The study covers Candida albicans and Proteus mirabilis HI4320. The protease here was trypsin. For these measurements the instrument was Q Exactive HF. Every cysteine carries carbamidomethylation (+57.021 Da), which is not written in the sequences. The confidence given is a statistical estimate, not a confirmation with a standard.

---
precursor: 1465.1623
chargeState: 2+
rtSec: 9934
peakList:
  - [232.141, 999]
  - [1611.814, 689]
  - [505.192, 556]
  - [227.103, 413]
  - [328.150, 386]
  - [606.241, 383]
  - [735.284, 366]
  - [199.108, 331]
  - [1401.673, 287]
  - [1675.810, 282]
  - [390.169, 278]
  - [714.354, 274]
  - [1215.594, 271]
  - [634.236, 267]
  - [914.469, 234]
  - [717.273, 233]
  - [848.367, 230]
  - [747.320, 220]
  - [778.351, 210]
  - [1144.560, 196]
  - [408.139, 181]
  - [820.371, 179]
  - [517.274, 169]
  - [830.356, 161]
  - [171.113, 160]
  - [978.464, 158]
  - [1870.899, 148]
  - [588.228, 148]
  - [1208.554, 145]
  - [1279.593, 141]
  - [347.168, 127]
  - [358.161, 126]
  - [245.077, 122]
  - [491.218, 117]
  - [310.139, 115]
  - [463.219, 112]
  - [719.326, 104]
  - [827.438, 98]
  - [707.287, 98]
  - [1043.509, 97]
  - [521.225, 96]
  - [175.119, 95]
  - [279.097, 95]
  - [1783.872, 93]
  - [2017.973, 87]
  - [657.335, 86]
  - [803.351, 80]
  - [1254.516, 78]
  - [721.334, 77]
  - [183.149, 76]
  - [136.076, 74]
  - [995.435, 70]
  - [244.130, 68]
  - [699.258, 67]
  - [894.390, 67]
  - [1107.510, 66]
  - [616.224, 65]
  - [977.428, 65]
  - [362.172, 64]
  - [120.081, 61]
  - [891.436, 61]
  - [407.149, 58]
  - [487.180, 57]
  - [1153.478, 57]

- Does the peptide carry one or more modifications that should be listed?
  Yes. Modification(s): oxidation on M22.

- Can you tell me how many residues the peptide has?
  Its length is 27 residues.

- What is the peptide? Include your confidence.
    TPEYDELFSGDPIWATESLGGM(+15.99)GLDGR | 0.99

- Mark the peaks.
  120.081  imm(F)
136.076  imm(Y)
171.113  a2
175.119  y1
199.108  b2
227.103  int(PE)
232.141  y2
245.077  int(DE)
279.097  int(YD)
310.139  b3-H2O
328.150  b3
347.168  y3
358.161  int(DEL)
390.169  int(PEY)
408.139  int(EYD)
463.219  a4
491.218  b4
505.192  int(PEYD)
517.274  y5
521.225  int(YDEL)
588.228  b5-H2O
606.241  b5
634.236  int(PEYDE)
657.335  y7-CH4SO
707.287  a6
714.354  y8-CH4SO
717.273  b6-H2O
721.334  y7
735.284  b6
747.320  int(PEYDEL)
778.351  y8
820.371  a7
827.438  y9-CH4SO
830.356  b7-H2O
848.367  b7
891.436  y9
914.469  y10-CH4SO
977.428  b8-H2O
978.464  y10
995.435  b8
1043.509  y11-CH4SO
1107.510  y11
1144.560  y12-CH4SO
1208.554  y12
1215.594  y13-CH4SO
1254.516  b11
1279.593  y13
1401.673  y14-CH4SO
1611.814  y16-CH4SO
1675.810  y16
1783.872  y18-CH4SO
1870.899  y19-CH4SO
2017.973  y20-CH4SO

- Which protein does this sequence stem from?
  Formate acetyltransferase (pflB, B4EV98, Proteus mirabilis), residues 321 to 347.

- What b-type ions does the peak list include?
  b2, b3, b4, b5, b6, b7, b8 and b11.

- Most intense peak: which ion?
  Peak at m/z 232.141, assigned y2: the last 2 residues (GR), charge 1+.

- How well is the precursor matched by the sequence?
  The theoretical value, m/z 1465.1635, yields a relative error of -0.8 ppm.